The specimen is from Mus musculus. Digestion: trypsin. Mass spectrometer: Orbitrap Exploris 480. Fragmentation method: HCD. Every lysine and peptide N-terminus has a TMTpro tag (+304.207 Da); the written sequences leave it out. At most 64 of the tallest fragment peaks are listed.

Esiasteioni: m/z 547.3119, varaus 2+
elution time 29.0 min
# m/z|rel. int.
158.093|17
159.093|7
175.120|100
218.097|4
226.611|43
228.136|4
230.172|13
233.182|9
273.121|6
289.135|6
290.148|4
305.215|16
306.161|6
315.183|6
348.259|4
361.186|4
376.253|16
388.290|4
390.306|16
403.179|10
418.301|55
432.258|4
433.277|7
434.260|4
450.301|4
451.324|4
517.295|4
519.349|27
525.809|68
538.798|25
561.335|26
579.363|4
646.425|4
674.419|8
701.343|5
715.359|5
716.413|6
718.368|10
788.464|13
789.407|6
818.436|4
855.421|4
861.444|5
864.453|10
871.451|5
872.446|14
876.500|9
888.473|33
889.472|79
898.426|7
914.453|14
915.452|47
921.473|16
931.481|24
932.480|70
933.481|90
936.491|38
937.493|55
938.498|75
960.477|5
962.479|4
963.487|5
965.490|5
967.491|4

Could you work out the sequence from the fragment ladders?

The precursor m/z of 547.3119 at charge 2+ translates to a neutral mass of 1092.609 Da.

For the y series, read from the C-terminus and start from water plus a proton (19.018):
y1 175.120: +156.102 = R
y2 306.161: +131.041 = M
y 718.368: +412.207 = residues not identified by this step
Gap from the last y ion to MH+: 375.25 = A with the terminal +304.21

b ladder from the N-terminus, baseline proton = 1.007:
b1 376.253: +375.246 = A with the terminal +304.21
b2 433.277: +57.024 = G
b3 561.335: +128.058 = Q
b4 674.419: +113.084 = L/I
b5 788.464: +114.045 = N
From the last b ion to the whole peptide (MH+, less water): 287.14 = a gap, perhaps M + R, or T + W

Sequence matched: AGQLNMR (theoretical mass 1092.603 Da). The masses do not tell L from I, so that choice is not read from the ladders.

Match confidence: very high
Interpreted peaks:
mz,ion
158.09,y(1)-17
175.12,y(1)
289.14,y(2)-17
305.22,cleaved tag
306.16,y(2)
348.26,a(1)
376.25,b(1)
403.18,y(3)-17
433.28,b(2)
538.80,prec-17^2
561.34,b(3)
646.43,a(4)
674.42,b(4)
701.34,y(6)-17
718.37,y(6)
788.46,b(5)